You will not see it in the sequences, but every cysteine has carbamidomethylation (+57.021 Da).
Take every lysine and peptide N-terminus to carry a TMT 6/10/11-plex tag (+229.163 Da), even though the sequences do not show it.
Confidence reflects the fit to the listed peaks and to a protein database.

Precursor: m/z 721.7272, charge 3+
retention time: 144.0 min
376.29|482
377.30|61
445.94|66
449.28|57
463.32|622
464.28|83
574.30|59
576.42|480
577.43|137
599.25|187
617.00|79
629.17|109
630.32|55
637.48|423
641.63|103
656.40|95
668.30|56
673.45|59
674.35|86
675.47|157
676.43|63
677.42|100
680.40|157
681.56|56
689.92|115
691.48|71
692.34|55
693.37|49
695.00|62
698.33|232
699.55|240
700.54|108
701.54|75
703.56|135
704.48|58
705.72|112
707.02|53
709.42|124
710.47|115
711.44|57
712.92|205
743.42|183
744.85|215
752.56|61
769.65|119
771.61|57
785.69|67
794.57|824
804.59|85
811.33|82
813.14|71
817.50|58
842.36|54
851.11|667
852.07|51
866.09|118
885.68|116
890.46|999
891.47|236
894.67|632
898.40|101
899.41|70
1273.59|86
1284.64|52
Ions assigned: 376.29 -> y1, 463.32 -> y2, 576.42 -> y3, 675.47 -> y4, 804.59 -> y5, 1273.59 -> y9, 637.48 -> y9^2, 743.42 -> b5, 890.46 -> b6, 680.40 -> b10^2, 744.85 -> b11^2, 794.57 -> b12^2, 851.11 -> b13^2, 894.67 -> b14^2, 885.68 -> b14-18^2, 377.30 -> y1 M+1, 464.28 -> y2 M+1, 577.43 -> y3 M+1, 676.43 -> y4 M+1, 891.47 -> b6 M+1
First choice: GSQQLFPENEEVISK - 99%
Elemental formula: C90[13C]8H157N21[15N]2O31
Mass error: -1.3 ppm
Intensity explained: 63%
Bonds covered: 7 of 14
Observed mass: 2162.160 Da
Order not fixed by the main ion series: G1-L5, P7-E10

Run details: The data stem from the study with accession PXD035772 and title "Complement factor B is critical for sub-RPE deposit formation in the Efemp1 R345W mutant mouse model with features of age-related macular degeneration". Sampled organism(s): Mus musculus. Digestion: trypsin. Tandem mass spectra were obtained on Orbitrap Fusion Lumos by means of CID fragmentation. Expect fragment mass errors of up to 0.5 m/z.